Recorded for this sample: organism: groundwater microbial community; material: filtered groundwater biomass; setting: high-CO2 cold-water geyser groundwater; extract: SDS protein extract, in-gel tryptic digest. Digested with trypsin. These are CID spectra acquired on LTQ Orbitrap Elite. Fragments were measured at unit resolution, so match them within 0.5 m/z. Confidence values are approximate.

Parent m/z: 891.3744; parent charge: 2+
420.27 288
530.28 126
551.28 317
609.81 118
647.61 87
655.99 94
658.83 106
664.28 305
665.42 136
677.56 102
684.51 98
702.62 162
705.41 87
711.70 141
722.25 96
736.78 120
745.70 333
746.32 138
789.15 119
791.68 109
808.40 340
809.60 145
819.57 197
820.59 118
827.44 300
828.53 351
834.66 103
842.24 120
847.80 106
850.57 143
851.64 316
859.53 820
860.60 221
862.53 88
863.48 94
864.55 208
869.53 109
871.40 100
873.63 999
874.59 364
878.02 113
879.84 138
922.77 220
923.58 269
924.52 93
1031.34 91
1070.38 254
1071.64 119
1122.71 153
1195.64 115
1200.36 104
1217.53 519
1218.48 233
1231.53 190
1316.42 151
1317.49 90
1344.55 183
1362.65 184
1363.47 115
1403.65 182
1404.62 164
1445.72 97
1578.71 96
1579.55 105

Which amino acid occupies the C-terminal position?
K (lysine).

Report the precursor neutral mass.
1780.734 Da [(m/z − 1.00728) × 2].

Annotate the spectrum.
mz,ion
420.27,y4
551.28,y5
658.83,y12²⁺
664.28,y6
665.42,y6+i
702.62,y13²⁺
745.70,y14²⁺
808.40,y8
819.57,y15²⁺
859.53,b8
860.60,b8+i
923.58,y9
924.52,y9+i
1031.34,b10
1070.38,y10
1217.53,y11
1218.48,y11+i
1231.53,b12
1344.55,b13-H2O
1362.65,b13
1363.47,b13+i
1403.65,y13
1404.62,y13+i
1578.71,b15
1579.55,b15+i

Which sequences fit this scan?
SGFSSVM(+15.99)M(+15.99)DGSLMTDGK, 99%

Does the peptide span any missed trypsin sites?
Zero missed sites.

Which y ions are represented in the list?
y4, y5, y6, y8, y9, y10, y11, y12, y13, y14 and y15.

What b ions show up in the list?
b8, b10, b12, b13 and b15.